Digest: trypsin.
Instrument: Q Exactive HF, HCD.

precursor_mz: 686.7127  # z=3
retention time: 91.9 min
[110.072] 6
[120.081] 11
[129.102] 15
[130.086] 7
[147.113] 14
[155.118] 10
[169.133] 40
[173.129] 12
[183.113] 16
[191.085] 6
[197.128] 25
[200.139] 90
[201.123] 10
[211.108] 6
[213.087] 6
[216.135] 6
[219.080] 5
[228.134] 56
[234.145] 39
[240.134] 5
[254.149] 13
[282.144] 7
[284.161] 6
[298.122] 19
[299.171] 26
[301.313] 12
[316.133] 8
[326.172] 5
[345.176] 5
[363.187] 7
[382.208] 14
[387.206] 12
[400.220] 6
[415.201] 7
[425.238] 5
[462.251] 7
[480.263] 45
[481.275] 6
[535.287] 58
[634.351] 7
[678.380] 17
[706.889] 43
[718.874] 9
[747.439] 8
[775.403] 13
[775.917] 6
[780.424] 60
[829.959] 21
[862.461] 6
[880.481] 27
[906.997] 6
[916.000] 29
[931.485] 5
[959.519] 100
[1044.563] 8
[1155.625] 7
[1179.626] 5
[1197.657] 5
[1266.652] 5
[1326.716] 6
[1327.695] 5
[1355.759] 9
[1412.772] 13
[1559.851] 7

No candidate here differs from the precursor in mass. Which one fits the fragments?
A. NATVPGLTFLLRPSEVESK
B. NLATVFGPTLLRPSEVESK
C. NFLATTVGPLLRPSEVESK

Best fit: B
Series b and y, matched ions: 6 for A, 18 for B and 6 for C.

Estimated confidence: 0.99
Identified fragments: 200.139: a(2), 780.424: y(14)^2, 228.134: b(2), 706.889: y(13)^2, 234.145: y(2), 916.000: y(17)^2, 880.481: y(16)^2, 299.171: b(3), 829.959: y(15)^2, 678.380: y(12)^2, 183.113: TV-H2O internal, 129.102: y(1)-H2O, 382.208: b(4)-H2O, 147.113: y(1), 1412.772: y(13), 173.129: TV-CO internal, 120.081: F immonium, 201.123: TV internal, 1355.759: y(12), 1044.563: y(9), 130.086: y(1)-NH3, 282.144: b(3)-NH3, 1559.851: y(14), 462.251: y(4), 363.187: y(3), 211.108: b(2)-NH3, 216.135: y(2)-H2O, 481.275: b(5)-H2O, 906.997: y(17)-H2O^2, 400.220: b(4), 345.176: y(3)-H2O, 931.485: y(8)